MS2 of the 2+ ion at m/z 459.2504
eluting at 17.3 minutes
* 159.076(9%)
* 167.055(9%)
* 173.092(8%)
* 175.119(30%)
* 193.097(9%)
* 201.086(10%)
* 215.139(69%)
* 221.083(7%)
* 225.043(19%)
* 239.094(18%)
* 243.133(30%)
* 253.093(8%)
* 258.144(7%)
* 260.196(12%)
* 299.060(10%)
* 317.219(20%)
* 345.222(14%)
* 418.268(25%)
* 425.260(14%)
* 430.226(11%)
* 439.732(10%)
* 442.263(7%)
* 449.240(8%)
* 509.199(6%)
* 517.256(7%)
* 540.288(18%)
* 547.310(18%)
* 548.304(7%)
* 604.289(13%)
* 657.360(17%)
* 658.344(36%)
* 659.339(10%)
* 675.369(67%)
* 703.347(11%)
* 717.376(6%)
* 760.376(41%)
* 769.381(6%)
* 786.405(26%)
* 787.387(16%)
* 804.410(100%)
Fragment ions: 159.076 = internal TG | 215.139 = a2+ | 243.133 = b2+ | 260.196 = y2+ | 317.219 = y3+ | 418.268 = y4+ | 547.310 = y5+ | 657.360 = y6-H2O+ | 658.344 = y6-NH3+ | 675.369 = y6+ | 786.405 = y7-H2O+ | 787.387 = y7-NH3+ | 804.410 = y7+
Candidate: IEQETGIK [99%]
Mods: none
Precursor error: -0.3 ppm
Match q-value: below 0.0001
Source protein: Cell shape-determining protein MreB (mreB, O67013)
Taxon: Aquifex aeolicus
Residues whose order the peaks leave open: I7-K8

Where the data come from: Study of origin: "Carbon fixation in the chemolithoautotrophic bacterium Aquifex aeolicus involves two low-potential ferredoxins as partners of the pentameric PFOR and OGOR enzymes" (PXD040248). The sample is from Aquifex aeolicus. Conditions of this sample: strain: VF5; material: cells; medium: SME mineral medium with thiosulfate under H2/CO2; time: late exponential phase; extract: total protein extract (5% SDS), S-Trap digestion. Protein cleavage by trypsin. The measurements used Q Exactive as the mass spectrometer and HCD for fragmentation.